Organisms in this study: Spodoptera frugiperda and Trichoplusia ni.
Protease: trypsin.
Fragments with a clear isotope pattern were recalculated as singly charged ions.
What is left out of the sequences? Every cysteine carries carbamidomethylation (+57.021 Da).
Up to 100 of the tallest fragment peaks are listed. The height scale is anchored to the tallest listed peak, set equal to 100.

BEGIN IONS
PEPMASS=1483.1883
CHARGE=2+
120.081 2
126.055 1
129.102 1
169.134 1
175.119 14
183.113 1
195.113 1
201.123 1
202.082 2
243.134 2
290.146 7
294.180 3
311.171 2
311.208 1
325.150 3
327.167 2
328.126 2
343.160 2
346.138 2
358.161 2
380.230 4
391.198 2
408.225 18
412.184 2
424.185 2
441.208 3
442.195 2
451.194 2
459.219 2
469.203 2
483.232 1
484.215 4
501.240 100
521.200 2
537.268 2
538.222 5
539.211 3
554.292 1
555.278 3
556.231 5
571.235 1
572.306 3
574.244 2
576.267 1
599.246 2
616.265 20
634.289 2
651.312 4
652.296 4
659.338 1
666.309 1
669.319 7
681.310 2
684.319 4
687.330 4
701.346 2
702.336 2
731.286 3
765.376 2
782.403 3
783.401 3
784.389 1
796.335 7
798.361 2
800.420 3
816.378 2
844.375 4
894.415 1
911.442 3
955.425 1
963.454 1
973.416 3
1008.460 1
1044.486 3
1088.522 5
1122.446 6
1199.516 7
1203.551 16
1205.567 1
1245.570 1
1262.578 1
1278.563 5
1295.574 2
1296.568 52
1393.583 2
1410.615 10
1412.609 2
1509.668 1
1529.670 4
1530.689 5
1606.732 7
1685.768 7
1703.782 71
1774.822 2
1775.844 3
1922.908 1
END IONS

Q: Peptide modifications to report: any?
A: Nope.

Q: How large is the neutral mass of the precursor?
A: It comes to 2964.362 Da, via (m/z − 1.00728) × 2.

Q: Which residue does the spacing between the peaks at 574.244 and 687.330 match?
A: The gap is 113.086, which matches leucine or isoleucine (L/I), residue mass 113.084.

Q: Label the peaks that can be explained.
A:
mz,ion
120.081,immonium F
175.119,y1
195.113,int. PP
201.123,a2
202.082,int. NS
243.134,int. LE
290.146,y2
294.180,int. PPV
311.171,int. PVN
325.150,b3-H2O
343.160,b3
346.138,int. NSGS
358.161,int. LED
408.225,int. PPVN
412.184,b4-H2O
469.203,b5-H2O
483.232,y4-H2O
484.215,y4-NH3
501.240,y4
556.231,b6-H2O
574.244,b6
599.246,y5-NH3
616.265,y5
659.338,a7
669.319,b7-H2O
681.310,int. PPEEID
687.330,b7
731.286,y6
782.403,b8-H2O
783.401,b8-H2O iso1
800.420,b8
844.375,y7
911.442,b9-H2O
973.416,y8
1044.486,b10
1199.516,y10
1245.570,b12-NH3
1262.578,b12
1278.563,y11-H2O
1296.568,y11
1393.583,y12-NH3
1410.615,y12
1509.668,y13
1606.732,y14
1685.768,y15-H2O
1703.782,y15
1774.822,y16

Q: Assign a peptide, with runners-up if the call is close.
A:
  EVNSGSLLEDFAPPVNPPEEIDDPNDR - 0.99

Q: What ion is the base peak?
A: The peak at m/z 501.240 is the ion y4, which here means the last 4 residues (PNDR), charge 1+.

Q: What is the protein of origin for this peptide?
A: SFRICE_004577 (SFRICE_004577, A0A2H1WSR5, Spodoptera frugiperda), residues 254 to 280 (other genes whose proteins hold it: 1).

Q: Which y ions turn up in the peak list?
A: y1, y2, y4, y5, y6, y7, y8, y10, y11, y12, y13, y14, y15 and y16.

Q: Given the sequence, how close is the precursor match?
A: The theoretical value, m/z 1483.1885, yields a relative error of -0.1 ppm.